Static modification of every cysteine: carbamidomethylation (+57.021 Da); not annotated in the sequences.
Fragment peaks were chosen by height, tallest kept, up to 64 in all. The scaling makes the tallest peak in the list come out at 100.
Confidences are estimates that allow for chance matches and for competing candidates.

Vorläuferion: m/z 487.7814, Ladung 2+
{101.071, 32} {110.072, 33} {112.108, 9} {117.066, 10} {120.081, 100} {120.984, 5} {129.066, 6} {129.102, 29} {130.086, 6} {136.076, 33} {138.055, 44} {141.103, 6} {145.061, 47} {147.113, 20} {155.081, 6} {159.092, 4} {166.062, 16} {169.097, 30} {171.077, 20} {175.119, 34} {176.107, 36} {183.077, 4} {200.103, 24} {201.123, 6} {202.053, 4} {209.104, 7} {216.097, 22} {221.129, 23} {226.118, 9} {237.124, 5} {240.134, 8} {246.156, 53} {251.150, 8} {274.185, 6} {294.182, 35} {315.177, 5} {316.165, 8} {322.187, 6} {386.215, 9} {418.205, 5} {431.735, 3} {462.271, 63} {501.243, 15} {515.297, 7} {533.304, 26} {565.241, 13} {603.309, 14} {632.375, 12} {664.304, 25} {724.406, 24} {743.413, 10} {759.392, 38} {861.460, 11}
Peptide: IHALHEVR
Match confidence: toss-up
Alternatives: IHAIHEVR, long shot
Measured neutral mass: 973.548 Da
Ion assignments for the first candidate: Imm-H 110.07, y1 175.12, b2 251.15, y2 274.19, b3 322.19, y6 724.41, y7 861.46

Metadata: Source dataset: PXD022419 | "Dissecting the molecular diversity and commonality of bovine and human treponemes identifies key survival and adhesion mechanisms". Recorded for this sample: organism: Treponema pedis; material: cell pellet. The proteins had been digested by trypsin. Mass spectrometer: Q Exactive.